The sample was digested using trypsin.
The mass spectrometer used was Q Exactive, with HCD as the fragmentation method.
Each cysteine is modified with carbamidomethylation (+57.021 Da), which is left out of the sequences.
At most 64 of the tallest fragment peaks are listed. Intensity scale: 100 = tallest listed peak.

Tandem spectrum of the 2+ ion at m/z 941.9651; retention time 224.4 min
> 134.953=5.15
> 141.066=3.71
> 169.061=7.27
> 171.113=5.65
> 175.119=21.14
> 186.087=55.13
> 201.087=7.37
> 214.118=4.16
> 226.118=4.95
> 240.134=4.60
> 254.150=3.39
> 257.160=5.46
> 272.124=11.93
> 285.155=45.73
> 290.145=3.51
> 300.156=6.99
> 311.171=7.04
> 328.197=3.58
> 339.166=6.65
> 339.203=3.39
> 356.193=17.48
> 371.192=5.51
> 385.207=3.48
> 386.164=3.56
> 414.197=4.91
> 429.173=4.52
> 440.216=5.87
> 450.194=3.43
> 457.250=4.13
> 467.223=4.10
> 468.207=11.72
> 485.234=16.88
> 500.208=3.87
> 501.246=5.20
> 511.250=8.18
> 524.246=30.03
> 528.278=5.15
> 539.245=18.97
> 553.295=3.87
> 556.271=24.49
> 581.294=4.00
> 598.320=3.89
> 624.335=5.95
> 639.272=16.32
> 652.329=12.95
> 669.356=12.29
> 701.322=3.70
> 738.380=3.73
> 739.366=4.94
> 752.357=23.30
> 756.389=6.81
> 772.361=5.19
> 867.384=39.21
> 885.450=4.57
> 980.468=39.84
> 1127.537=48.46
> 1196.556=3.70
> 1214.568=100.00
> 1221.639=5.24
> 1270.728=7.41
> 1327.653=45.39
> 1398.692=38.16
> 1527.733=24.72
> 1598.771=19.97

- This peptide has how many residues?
  Length: 17 residues.

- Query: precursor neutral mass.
  The expression (m/z − 1.00728) × 2 evaluates to 1881.916 Da.

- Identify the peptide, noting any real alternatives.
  {"ANVAEALSFIDIDSFDR": 0.99}

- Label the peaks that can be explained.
  m/z 1214.568: y10
m/z 186.087: b2
m/z 1127.537: y9
m/z 285.155: b3
m/z 1327.653: y11
m/z 980.468: y8
m/z 867.384: y7
m/z 1398.692: y12
m/z 524.246: y4
m/z 1527.733: y13
m/z 556.271: b6
m/z 752.357: y6
m/z 175.119: y1
m/z 1598.771: y14
m/z 539.245: b6-17
m/z 356.193: b4
m/z 485.234: b5
m/z 639.272: y5
m/z 652.329: b7-17
m/z 669.356: b7
m/z 272.124: internal AEA
m/z 468.207: b5-17
m/z 201.087: internal AE
m/z 169.061: b2-17
m/z 300.156: internal VAE
m/z 756.389: b8
m/z 339.166: b4-17
m/z 171.113: internal VA
m/z 371.192: internal VAEA
m/z 257.160: a3
m/z 528.278: a6
m/z 739.366: b8-17
m/z 414.197: internal NVAE
m/z 885.450: b9-18
m/z 214.118: internal NV
m/z 467.223: b5-18
m/z 738.380: b8-18
m/z 1196.556: y10-18
m/z 328.197: a4
m/z 290.145: y2
m/z 385.207: internal AEAL

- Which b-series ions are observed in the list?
  b2, b3, b4, b5, b6, b7 and b8.

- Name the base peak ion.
  The ion at m/z 1214.568 is y10, corresponding to the last 10 residues (SFIDIDSFDR), charge 1+.